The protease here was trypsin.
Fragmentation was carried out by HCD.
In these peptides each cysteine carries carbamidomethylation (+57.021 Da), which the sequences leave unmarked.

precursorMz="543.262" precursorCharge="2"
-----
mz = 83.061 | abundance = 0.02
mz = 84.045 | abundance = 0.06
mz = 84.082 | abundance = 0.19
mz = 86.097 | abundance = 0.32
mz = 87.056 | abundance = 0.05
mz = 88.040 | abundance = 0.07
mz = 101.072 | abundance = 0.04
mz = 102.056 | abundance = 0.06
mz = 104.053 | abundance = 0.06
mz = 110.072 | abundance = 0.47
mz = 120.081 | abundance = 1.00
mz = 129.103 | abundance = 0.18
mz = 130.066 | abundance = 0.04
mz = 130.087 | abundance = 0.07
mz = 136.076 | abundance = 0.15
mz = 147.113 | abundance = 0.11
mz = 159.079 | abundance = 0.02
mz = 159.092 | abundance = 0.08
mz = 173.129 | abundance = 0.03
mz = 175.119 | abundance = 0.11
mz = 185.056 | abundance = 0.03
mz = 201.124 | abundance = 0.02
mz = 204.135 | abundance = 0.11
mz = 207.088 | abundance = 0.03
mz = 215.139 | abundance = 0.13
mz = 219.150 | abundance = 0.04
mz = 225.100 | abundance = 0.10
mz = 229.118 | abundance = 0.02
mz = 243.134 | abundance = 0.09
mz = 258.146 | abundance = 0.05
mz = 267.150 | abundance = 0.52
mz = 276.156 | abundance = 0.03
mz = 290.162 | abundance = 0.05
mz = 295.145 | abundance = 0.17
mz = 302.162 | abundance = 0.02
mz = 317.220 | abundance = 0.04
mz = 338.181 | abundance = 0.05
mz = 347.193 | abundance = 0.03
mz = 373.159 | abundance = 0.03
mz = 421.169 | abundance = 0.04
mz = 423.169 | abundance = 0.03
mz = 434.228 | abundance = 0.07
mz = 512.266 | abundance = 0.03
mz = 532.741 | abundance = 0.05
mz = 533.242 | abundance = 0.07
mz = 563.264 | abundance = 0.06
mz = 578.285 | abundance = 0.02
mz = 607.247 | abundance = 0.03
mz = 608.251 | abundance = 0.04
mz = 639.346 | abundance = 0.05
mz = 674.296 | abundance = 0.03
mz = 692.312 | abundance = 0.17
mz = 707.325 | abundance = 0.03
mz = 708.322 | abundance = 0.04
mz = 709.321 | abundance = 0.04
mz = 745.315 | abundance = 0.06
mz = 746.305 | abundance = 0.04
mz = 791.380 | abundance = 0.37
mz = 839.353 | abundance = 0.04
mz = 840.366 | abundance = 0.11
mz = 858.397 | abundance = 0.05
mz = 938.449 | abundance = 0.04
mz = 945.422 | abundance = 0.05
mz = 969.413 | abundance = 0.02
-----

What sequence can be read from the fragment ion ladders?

The precursor at m/z 543.262 with charge 2+ has a neutral mass of 1084.509 Da.

The y series is read from the C-terminus and starts from water plus a proton (19.018):
y1 147.113: +128.095 = K
y2 276.156: +129.043 = E
y3 347.193: +71.037 = A
y4 434.228: +87.035 = S
y5 563.264: +129.036 = E
y6 692.312: +129.048 = E
y7 791.380: +99.068 = V
y8 938.449: +147.069 = F
The whole peptide (MH+) lies 147.07 above the last y ion, matching F

Matched peptide: FFVEESAEK. Calculated mass: 1084.508 Da.

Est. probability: 0.99
Interpreted peaks: y1 at 147.113 | y2 at 276.156 | y3 at 347.193 | y4 at 434.228 | y5 at 563.264 | y6 at 692.312 | y7 at 791.380 | y8 at 938.449 | b2 at 295.145 | y1-H2O at 129.103 | y1-NH3 at 130.087 | y2-H2O at 258.146 | y6-H2O at 674.296 | a2 at 267.150 | internal SA at 159.079 | internal VE-CO at 201.124 | internal VE at 229.118 | immonium E-H2O at 84.045 | immonium K-NH3 at 84.082 | immonium E at 102.056 | immonium F at 120.081